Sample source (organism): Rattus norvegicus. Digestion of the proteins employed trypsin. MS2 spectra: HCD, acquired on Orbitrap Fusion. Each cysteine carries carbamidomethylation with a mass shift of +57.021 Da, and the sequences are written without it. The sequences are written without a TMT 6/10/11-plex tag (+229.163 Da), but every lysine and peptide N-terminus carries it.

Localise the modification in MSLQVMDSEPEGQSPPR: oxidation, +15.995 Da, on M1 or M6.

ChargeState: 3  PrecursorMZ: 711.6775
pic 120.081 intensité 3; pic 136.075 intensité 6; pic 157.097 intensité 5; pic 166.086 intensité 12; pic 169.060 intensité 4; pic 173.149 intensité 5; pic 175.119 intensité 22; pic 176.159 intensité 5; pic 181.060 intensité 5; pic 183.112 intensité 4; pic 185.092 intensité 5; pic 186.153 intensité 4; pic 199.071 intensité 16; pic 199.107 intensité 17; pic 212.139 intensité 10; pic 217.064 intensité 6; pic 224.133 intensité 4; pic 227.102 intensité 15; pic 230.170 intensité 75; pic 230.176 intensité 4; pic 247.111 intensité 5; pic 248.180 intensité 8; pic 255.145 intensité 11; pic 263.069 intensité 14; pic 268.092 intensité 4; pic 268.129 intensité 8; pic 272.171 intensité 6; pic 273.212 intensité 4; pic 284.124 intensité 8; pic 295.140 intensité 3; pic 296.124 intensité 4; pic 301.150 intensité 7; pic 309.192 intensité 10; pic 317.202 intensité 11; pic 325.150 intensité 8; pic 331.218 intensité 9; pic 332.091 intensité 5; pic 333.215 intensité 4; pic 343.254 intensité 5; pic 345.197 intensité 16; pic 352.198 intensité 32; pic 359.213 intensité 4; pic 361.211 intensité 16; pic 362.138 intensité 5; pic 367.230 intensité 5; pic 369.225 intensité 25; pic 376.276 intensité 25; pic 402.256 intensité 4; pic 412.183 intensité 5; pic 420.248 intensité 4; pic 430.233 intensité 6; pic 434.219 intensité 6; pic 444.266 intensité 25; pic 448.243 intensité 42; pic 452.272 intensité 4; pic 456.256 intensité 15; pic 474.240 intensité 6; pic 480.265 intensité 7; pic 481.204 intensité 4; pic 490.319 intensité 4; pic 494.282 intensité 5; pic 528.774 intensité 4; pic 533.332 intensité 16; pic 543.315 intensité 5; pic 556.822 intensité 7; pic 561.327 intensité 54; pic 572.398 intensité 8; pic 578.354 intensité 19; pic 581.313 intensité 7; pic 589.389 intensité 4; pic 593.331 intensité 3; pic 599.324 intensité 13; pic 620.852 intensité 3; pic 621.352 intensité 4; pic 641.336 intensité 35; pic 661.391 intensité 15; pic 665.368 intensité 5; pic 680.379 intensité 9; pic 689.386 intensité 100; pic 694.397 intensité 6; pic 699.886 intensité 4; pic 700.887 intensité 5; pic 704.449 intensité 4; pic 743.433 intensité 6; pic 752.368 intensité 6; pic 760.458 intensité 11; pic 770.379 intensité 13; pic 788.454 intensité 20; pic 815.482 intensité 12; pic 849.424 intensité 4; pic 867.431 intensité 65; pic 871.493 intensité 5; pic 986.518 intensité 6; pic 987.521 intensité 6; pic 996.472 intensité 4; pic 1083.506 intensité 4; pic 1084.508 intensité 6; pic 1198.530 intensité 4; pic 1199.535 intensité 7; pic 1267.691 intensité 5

Evidence: b2 at 448.243, b3 at 561.327 and b4 at 689.386. Fits M6. Does not fit M1. Localized to M6: MSLQVM(+15.99)DSEPEGQSPPR.

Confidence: 99%
Assigned peaks:
y1	175.119
y2	272.171
y3	369.225
y4	456.256
y6	641.336
y7	770.379
y8	867.431
y8^2	434.219
y9	996.472
y10	1083.506
y11	1198.530
b1	361.211
b2	448.243
b3	561.327
b4	689.386
b5	788.454
y2-NH3	255.145
y3-NH3	352.198
y7-H2O	752.368
y8-H2O	849.424
b2-H2O	430.233
b3-H2O	543.315
b6-CH4SO	871.493
b7-CH4SO	986.518
a1	333.215
a2	420.248
a3	533.332
a4	661.391
a5	760.458
int(SP-CO)	157.097
int(SP)	185.092
int(EP-CO)	199.107
int(EP)	227.102
int(VM(+15.99))	247.111
int(M(+15.99)D)	263.069
int(PEG)	284.124
int(VM(+15.99)D)	362.138
int(PEGQ)	412.183
whole tag	230.170
b7-CH4SO M+1	987.521